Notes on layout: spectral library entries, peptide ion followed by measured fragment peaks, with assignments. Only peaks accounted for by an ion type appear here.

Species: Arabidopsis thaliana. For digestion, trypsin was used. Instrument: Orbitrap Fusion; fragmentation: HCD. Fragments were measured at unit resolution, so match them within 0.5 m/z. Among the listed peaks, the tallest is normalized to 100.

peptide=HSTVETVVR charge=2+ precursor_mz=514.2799
207.05 17 b2-H2O
225.11 51 b2
274.10 2 y2
308.12 2 b3-H2O
326.18 3 b3
474.54 18 y4
505.31 49 p-H2O++
554.19 3 b5
603.24 9 y5
604.34 4 y5 isotope
637.44 3 b6-H2O
702.52 18 y6
703.37 7 y6 isotope
754.26 4 b7
785.50 13 y7-H2O
803.50 62 y7
804.61 40 y7 isotope
872.51 9 y8-H2O
890.41 100 y8
891.48 70 y8 isotope
How sure: firm

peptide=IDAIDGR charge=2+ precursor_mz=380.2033
201.12 5 a2
215.10 10 y2-NH3
229.14 3 b2
232.15 100 y2
300.24 9 b3
330.20 20 y3-NH3
347.18 83 y3
443.26 6 y4-NH3
460.28 75 y4
461.23 15 y4 isotope
531.29 11 y5
646.32 7 y6
647.45 3 y6 isotope
How sure: good

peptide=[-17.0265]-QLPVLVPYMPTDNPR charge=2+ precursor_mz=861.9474
272.23 8 y2
322.20 16 b3
386.23 10 y3
393.29 25 a4
421.31 56 b4
422.32 16 b4 isotope
506.38 9 a5
534.30 30 b5
682.26 4 y6-NH3
699.30 12 y6
830.43 5 y7
1090.54 100 y9
1091.56 79 y9 isotope
1189.69 4 y10
1190.54 4 y10 isotope
How sure: firm

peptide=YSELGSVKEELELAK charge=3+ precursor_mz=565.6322
218.16 7 y2
223.04 11 a2
233.16 100 b2-H2O
251.06 6 b2
331.26 6 y3
601.78 9 y11++
658.54 21 y12++
722.88 12 y13++
757.39 4 y14-H2O++
766.77 50 y14++
831.44 10 y7
959.54 8 y8
960.54 3 y8 isotope
1202.54 4 y11
How sure: firm

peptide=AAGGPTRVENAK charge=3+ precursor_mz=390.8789
218.15 33 y2
306.31 8 b7++
332.27 18 y3
457.88 21 y8++
486.33 24 y9++
514.80 100 y10++
550.28 26 y11++
800.43 8 y7-NH3
817.45 10 y7
914.54 9 y8
953.51 11 b10
971.57 12 y9
972.67 10 y9 isotope
How sure: firm